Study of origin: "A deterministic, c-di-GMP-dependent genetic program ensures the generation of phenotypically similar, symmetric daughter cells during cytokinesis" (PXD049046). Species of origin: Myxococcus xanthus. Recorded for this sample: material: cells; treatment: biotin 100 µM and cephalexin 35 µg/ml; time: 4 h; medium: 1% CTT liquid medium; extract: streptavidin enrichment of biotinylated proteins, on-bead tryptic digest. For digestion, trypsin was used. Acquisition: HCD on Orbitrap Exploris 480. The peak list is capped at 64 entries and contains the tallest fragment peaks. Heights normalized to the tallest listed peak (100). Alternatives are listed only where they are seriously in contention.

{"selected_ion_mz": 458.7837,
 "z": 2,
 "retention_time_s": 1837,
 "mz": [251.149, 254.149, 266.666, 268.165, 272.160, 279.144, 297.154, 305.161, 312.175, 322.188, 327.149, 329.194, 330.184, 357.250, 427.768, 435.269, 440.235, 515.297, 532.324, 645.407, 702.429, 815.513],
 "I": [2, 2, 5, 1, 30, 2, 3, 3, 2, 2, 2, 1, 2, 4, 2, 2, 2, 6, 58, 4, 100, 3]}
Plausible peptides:
  TLGLPLFR | confident
Molecular formula: C44H73N11O10 | Intensity explained: 91% | Bond coverage: 6 of 7 | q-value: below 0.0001 | Measured neutral mass: 915.553 Da | Order taken from the database: F7-R8
Assigned peaks:
b3-H2O 254.149
y4++ 266.666
GLP internal 268.165
b3 272.160
y2-NH3 305.161
y2 322.188
y3 435.269
y4-NH3 515.297
y4 532.324
y5 645.407
y6 702.429
y7 815.513